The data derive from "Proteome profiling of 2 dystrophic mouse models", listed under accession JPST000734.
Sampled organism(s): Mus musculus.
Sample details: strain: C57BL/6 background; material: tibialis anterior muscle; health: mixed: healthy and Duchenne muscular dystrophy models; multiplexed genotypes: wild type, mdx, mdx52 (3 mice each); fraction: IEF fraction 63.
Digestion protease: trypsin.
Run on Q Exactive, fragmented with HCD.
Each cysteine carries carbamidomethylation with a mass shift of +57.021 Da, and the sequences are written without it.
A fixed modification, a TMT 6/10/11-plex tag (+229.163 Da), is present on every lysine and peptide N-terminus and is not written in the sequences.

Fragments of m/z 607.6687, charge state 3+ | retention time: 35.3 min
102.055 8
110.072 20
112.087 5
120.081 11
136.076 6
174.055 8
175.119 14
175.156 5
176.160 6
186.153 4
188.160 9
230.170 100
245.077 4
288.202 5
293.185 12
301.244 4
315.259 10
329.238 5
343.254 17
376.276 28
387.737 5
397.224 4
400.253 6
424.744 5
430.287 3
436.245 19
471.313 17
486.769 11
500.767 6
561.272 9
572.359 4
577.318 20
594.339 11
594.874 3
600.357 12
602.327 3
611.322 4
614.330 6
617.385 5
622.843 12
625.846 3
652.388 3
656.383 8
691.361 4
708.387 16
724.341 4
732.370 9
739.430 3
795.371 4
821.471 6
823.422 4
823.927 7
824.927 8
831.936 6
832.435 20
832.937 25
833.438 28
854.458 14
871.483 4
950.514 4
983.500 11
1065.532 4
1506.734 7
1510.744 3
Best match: IQERDELNW(diox)K, probability 90%
Formula: C74[13C]8H131N19[15N]2O25
Calculated mass: 1819.9834 Da
Matched intensity: 52%
Bonds covered: 9 of 9
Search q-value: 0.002
Taxon: Mus musculus
Measured neutral mass: 1819.984 Da
Order not fixed by the main ion series: none
Interpreted peaks:
102.055: Imm-E
112.087: Imm-R-NH3
230.170: cleaved tag
315.259: a1
343.254: b1
376.276: y1
436.245: b5^2
471.313: b2
500.767: b6^2
572.359: a3
577.318: y2-NH3
594.339: y2
600.357: b3
611.322: y7^2
614.330: b8^2
691.361: y3-NH3
708.387: y3
739.430: b4-NH3
821.471: y4
854.458: b5-NH3
871.483: b5
950.514: y5
983.500: b6-NH3
1065.532: y6